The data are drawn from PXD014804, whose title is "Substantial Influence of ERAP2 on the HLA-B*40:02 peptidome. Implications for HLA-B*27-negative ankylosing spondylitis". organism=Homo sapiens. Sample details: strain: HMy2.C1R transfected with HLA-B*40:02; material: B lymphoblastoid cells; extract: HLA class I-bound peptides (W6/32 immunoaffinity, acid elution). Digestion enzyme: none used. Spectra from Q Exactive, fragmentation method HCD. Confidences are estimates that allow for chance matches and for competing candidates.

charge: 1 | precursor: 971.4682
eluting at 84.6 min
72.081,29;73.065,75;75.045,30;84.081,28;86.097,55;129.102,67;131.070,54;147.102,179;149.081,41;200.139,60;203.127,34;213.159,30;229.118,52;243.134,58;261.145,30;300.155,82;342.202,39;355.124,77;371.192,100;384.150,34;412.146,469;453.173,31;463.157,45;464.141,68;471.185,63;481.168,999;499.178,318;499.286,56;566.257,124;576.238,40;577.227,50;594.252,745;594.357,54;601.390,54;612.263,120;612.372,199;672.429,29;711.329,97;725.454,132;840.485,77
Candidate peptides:
  (-17.03)-QENGSLVEI (confidence 99%)
Modified residues: cyclisation to pyroglutamate on the N-terminus
Matched intensity: 65%
Bonds covered: 5 of 8
From protein: Large ribosomal subunit protein uL6 (RPL9, P32969)
Species: Homo sapiens
Measured neutral mass: 970.461 Da
Fragment ions:
72.08	imm V
86.10	imm L/I
213.16	int(LV)
229.12	int(VE)
243.13	y2-H2O
261.15	y2
342.20	y3-H2O
355.12	b3
384.15	a4
412.15	b4
471.19	a5
481.17	b5-H2O
499.18	b5
594.25	b6-H2O
612.26	b6
711.33	b7